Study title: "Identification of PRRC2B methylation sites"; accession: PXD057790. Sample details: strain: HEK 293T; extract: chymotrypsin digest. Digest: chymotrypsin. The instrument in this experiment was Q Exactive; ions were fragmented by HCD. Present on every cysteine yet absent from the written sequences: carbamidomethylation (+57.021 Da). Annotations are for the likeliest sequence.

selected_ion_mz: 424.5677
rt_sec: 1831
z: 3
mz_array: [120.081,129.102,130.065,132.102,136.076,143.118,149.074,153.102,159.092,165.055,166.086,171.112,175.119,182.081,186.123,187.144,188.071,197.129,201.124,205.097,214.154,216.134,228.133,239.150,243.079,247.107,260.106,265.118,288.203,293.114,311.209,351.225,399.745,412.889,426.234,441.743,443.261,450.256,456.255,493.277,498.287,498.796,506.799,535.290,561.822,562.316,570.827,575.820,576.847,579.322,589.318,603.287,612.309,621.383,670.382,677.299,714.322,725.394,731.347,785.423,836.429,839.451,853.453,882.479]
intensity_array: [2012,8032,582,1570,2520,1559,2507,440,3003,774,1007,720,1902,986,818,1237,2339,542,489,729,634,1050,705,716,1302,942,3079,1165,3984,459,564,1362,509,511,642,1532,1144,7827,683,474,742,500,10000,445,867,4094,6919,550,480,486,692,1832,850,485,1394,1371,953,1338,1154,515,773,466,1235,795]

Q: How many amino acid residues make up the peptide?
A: It contains 10 residues.

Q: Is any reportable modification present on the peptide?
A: No.

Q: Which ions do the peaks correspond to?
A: y(8)++ = 506.799 | y(7)++ = 450.256 | y(9)++ = 570.827 | y(9)-NH3++ = 562.316 | y(2) = 288.203 | b(2) = 260.106 | y(1) = 175.119 | y(7)-NH3++ = 441.743 | int. PTRQEI = 725.394 | b(2)-NH3 = 243.079 | y(9)-H2O++ = 561.822 | int. PTRQE = 612.309 | y(7)-NH3 = 882.479 | y(8)-NH3++ = 498.287 | y(6)-NH3 = 785.423

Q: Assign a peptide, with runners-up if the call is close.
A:
* MQLPTRQEIR (prob. 99%)

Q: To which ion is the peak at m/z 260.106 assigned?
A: Ion: b(2). m/z: 260.106. Corresponds to the first 2 residues (MQ), charge 1+.

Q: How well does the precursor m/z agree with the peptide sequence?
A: m/z (calc) = 424.5678; error = -0.3 ppm.